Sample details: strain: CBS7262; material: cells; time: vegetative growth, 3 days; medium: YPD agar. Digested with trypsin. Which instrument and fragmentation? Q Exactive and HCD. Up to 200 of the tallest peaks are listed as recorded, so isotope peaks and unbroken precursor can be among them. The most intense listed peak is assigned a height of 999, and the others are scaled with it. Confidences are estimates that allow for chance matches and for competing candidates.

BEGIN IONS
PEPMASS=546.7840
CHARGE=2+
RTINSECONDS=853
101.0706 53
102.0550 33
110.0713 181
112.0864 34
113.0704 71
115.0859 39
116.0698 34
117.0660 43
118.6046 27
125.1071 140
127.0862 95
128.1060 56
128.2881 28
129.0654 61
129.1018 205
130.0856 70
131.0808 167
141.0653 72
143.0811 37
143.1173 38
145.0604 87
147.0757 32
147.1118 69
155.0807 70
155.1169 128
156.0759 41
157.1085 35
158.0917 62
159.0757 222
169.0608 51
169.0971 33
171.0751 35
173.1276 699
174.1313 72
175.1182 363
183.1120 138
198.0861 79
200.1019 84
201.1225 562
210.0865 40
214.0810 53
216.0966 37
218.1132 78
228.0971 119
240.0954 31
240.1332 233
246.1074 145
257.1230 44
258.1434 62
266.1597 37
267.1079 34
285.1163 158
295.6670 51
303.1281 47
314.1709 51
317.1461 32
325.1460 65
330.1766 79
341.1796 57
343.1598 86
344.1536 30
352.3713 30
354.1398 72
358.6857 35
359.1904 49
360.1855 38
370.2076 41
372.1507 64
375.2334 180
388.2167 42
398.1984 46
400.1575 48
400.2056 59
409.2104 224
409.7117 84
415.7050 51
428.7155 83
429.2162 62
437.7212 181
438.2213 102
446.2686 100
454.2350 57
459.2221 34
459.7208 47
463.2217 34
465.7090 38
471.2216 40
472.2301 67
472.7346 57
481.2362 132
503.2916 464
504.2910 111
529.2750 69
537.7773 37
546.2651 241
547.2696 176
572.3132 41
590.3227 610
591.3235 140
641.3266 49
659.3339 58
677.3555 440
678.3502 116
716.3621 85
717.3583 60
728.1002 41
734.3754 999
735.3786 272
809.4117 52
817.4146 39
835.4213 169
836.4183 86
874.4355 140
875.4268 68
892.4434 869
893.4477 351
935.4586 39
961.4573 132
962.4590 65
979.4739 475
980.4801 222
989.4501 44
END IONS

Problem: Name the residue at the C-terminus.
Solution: R, arginine.

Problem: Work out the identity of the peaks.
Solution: y1 175.1182, y3 375.2334, y4 446.2686, y5 503.2916, y6 590.3227, y6^2 295.6670, y7 677.3555, y8 734.3754, y9 835.4213, y10 892.4434, y11 979.4739, b2 201.1225, b3 258.1434, b4 359.1904, y1-H2O 157.1085, y1-NH3 158.0917, y6-H2O 572.3132, y7-H2O^2 330.1766, y8-H2O 716.3621, y8-H2O^2 358.6857, y9-H2O 817.4146, y9-H2O^2 409.2104, y10-H2O 874.4355, y10-H2O^2 437.7212, y11-H2O 961.4573, y11-H2O^2 481.2362, b2-H2O 183.1120, b3-H2O 240.1332, b4-H2O 341.1796, b5-H2O 398.1984, a2 173.1276, precursor-H2O^2 537.7773, internal GA-CO 101.0706, internal SG-CO 117.0660, internal GA 129.0654, internal GT-CO 131.0808, internal GT-H2O 141.0653, internal SG 145.0604, internal GT 159.0757, internal GTG-H2O 198.0861, internal GTG 216.0966, internal SGT-H2O 228.0971, internal SGT 246.1074, internal SGTG 303.1281, internal SGAT 317.1461, immonium R-NH3 112.0864, a2+i 174.1313, y9-H2O^2+i 409.7117, y10-H2O^2+i 438.2213, y5+i 504.2910, y6+i 591.3235, y8+i 735.3786, y9+i 836.4183, y10+i 893.4477, y11-H2O+i 962.4590, y11+i 980.4801

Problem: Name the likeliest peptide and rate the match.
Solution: LSGTGSSGATVR
Confidence in the match: firm, 99%
Not ruled out: -